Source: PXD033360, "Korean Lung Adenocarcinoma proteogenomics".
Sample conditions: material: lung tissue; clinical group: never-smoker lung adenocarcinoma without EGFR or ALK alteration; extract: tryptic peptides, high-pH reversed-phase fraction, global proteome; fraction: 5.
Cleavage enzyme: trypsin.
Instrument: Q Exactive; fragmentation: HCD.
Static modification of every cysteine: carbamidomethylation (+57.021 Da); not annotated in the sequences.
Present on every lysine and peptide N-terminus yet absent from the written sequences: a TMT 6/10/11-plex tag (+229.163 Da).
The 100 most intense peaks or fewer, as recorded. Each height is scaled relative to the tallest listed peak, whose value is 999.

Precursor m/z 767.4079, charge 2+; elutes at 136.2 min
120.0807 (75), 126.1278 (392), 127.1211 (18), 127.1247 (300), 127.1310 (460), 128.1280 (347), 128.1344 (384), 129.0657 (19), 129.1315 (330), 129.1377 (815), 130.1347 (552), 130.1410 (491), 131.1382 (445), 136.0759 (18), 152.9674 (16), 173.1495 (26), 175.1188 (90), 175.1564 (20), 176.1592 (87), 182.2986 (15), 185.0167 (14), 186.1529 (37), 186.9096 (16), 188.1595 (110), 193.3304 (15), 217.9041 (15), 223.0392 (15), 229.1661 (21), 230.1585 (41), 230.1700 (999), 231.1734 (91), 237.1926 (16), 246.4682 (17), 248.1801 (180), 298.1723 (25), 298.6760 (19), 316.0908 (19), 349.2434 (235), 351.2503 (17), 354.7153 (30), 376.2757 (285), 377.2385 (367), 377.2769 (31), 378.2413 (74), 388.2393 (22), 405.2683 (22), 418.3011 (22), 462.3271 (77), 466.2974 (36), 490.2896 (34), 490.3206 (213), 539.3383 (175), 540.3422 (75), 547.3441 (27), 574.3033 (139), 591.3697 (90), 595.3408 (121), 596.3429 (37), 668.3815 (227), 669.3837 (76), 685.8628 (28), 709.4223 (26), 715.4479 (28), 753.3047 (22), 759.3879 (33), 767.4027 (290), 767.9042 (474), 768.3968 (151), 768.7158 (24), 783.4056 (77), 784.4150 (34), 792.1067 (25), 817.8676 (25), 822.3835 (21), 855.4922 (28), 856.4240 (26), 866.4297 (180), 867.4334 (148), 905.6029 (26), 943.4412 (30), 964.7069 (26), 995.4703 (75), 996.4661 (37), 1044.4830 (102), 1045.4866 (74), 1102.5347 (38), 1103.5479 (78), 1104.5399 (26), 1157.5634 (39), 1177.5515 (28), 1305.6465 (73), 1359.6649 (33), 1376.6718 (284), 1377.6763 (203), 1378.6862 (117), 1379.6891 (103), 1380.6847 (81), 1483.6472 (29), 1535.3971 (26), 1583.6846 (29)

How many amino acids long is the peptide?
8 residues long.

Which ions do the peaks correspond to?
376.2757 y1 +K; 539.3383 y2 +Y; 668.3815 y3 +E; 783.4056 y4 +D; 943.4412 y5 +C; 1044.4830 y6 +T; 1157.5634 y7 +L; 377.2385 b1 +F; 490.3206 b2 +L; 591.3697 b3 +T; 866.4297 b5 +CD; 995.4703 b6 +E; 349.2434 a1; 462.3271 a2; 767.4027 precursor^2+; 120.0807 immonium F; 136.0759 immonium Y; 230.1700 intact tag; 126.1278 reporter; 127.1211 reporter; 127.1247 reporter; 127.1310 reporter; 128.1280 reporter; 128.1344 reporter; 129.1315 reporter; 129.1377 reporter; 130.1347 reporter; 130.1410 reporter; 131.1382 reporter; 231.1734 intact tag isotope; 377.2769 y1 isotope; 378.2413 b1 isotope; 540.3422 y2 isotope; 669.3837 y3 isotope; 767.9042 precursor^2+ isotope; 784.4150 y4 isotope; 867.4334 b5 isotope; 996.4661 b6 isotope; 1045.4866 y6 isotope

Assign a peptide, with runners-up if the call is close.
FLTCDEYK, 99%

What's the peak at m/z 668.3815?
m/z 668.3815 corresponds to y3, i.e. the last 3 residues (EYK), charge 1+.

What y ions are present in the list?
y1, y2, y3, y4, y5, y6 and y7.

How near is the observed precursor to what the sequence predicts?
By calculation the m/z is 767.4048, which means an error of +4.0 ppm.

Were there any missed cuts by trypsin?
No, none.